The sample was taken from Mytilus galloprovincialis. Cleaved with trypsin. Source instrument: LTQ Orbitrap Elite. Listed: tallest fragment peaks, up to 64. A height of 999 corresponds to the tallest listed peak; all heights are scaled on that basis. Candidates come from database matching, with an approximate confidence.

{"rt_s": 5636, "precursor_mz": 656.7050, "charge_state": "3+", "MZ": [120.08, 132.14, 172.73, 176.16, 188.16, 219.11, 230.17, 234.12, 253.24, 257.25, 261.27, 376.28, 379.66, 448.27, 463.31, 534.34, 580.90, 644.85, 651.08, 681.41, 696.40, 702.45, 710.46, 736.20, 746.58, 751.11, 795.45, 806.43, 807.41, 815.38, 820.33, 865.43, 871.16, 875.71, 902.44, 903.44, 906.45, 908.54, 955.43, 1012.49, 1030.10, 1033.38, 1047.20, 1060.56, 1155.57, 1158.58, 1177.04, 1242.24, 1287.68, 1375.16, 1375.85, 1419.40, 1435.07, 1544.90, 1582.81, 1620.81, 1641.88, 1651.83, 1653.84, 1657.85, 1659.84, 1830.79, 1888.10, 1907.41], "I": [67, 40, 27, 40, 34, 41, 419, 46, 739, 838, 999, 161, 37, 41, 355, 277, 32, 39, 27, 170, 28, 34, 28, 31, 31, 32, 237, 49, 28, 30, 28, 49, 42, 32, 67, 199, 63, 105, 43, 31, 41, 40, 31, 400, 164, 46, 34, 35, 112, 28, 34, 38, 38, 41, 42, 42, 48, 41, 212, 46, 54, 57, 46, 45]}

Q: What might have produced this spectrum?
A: [TMT6plex]-K[TMT6plex]DENDINFASK[TMT6plex]
Est. probability: 0.99

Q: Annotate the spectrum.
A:
* 120.08 = immonium F
* 230.17 = intact tag
* 376.28 = y1
* 463.31 = y2
* 534.34 = y3
* 681.41 = y4
* 702.45 = b2
* 795.45 = y5
* 908.54 = y6
* 1060.56 = b5
* 1287.68 = b7

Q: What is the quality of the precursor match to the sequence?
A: Theoretical m/z = 656.7050, thus error = 0.0 ppm.

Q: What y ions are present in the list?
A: y1, y2, y3, y4, y5 and y6.

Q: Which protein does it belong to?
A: Glutathione peroxidase (MGAL_10B036221, A0A8B6CXK4), residues 24 to 34.